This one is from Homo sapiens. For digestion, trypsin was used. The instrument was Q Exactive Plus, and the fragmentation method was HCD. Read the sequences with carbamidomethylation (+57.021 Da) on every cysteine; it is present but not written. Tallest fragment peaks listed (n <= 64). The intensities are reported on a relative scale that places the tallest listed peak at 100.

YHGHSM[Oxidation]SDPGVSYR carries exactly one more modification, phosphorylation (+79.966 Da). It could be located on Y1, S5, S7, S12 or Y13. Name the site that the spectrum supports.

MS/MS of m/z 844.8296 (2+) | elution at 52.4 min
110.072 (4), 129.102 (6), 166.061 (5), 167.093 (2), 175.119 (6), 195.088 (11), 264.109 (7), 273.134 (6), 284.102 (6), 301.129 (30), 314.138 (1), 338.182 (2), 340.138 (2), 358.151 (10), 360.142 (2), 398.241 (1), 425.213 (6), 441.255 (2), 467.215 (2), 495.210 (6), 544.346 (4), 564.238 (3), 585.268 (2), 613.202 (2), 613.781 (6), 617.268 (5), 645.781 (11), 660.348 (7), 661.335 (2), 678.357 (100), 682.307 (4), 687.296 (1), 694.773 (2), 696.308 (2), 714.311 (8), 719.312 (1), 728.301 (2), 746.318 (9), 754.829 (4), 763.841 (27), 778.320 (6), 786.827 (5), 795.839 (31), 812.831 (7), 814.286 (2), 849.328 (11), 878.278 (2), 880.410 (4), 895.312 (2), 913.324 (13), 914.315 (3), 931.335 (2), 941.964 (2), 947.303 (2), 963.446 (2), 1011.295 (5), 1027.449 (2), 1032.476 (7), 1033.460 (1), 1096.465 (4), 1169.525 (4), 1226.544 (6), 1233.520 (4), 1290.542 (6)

YHGHS[Phospho]M[Oxidation]SDPGVSYR, with S5 as the site. The signal assigned to y8 at 880.410 and y9 at 1027.449 is compatible with S5 and not with S7. Looking at b2 at 301.129, b3 at 358.151 and b4 at 495.210, the match is with S5, not with Y1. It is S5, and not S12, that fits y3 at 425.213, y6 at 678.357 and b8 at 1011.295.

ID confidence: 99%
Peak identities: 110.072 is H immonium | 167.093 is HG-CO internal | 175.119 is y1 | 195.088 is HG internal | 273.134 is a2 | 301.129 is b2 | 338.182 is y2 | 340.138 is b3-H2O | 358.151 is b3 | 425.213 is y3 | 467.215 is a4 | 495.210 is b4 | 617.268 is y11-H3PO4++ | 645.781 is y12-H3PO4++ | 660.348 is y6-H2O | 661.335 is y6-NH3 | 678.357 is y6 | 694.773 is y12++ | 714.311 is y13-H3PO4++ | 795.839 is parent-H3PO4++ | 812.831 is parent-CH4SO++ | 880.410 is y8 | 913.324 is b8-H3PO4 | 947.303 is b8-CH4SO | 963.446 is y9-CH4SO | 1011.295 is b8 | 1027.449 is y9 | 1096.465 is y10-H3PO4 | 1233.520 is y11-H3PO4 | 1290.542 is y12-H3PO4